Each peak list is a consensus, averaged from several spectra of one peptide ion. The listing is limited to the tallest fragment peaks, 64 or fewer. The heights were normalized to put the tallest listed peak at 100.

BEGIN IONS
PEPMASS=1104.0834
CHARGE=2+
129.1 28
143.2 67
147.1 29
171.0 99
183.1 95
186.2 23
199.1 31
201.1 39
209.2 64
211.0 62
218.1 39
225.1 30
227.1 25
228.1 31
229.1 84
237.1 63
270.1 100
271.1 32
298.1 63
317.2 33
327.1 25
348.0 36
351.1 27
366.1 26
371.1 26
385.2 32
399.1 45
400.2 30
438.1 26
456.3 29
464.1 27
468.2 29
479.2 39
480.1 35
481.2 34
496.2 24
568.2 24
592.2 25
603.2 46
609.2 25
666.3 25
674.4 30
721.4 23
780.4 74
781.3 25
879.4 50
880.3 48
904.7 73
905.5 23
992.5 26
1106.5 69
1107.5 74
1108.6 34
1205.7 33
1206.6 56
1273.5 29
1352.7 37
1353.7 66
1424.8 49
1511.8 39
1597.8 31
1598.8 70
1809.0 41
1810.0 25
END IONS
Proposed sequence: GIVEPISSAFVN[+0.9840]IVNADYVAK [0.95]
Formula: C101H159N23O32 | Calculated monoisotopic mass: 2206.1522 Da | Bond coverage: 17 of 20
Assigned peaks:
270.1: b3
171.0: b2
780.4: y7
1107.5: y10
1598.8: y15
143.2: a2
1353.7: y12
1206.6: y11
879.4: y8
1424.8: y13
399.1: b4
1809.0: y17
218.1: y2
1511.8: y14
1108.6: y10 M+1
317.2: y3
468.2: a5
147.1: y1
129.1: y1-18
992.5: y9
371.1: a4
609.2: b6
781.3: y7 M+1
666.3: y6
1810.0: y17 M+1
592.2: b6-17
496.2: b5

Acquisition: The sample was prepared from Zea mays. The fragmentation method was HCD. Fragments were measured at unit resolution, so match them within 0.5 m/z.